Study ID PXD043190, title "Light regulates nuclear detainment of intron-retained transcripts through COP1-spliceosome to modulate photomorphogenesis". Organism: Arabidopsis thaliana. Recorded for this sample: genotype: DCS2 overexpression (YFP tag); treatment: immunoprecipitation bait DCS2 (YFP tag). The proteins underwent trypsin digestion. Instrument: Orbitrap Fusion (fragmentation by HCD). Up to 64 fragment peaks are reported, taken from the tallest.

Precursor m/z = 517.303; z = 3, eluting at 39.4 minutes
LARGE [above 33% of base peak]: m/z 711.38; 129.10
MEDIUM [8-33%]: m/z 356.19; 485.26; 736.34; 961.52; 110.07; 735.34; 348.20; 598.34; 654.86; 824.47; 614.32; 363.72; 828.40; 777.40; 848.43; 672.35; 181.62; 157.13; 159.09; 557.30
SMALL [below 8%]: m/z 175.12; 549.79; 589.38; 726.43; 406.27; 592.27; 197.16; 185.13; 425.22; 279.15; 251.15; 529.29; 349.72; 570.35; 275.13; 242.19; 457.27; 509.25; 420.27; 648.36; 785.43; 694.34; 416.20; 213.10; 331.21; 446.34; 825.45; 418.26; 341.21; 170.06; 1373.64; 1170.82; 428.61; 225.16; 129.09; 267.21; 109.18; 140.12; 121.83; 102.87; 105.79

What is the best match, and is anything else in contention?
KLPIHHIPGPEGVR (99%)

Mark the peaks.
110.07 imm(H), 175.12 y1, 225.16 b2-17, 242.19 b2, 251.15 int(IH), 275.13 int(HH), 279.15 y5(2+), 331.21 y3, 348.20 int(PIH), 356.19 y7(2+), 363.72 b6(2+), 420.27 b7(2+), 485.26 int(PIHH), 549.79 y10(2+), 557.30 y5, 589.38 b5, 598.34 int(PIHHI), 614.32 y6, 654.86 y12(2+), 694.34 y7-17, 711.38 y7, 726.43 b6, 824.47 y8, 961.52 y9

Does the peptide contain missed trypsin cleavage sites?
The peptide has 1, after K1.

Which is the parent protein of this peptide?
GDP-mannose 3,5-epimerase (At5g28840, Q93VR3), residues 291 to 304.

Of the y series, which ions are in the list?
y1, y3, y5, y6, y7, y8, y9, y10 and y12.

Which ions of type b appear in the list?
b2, b5, b6 and b7.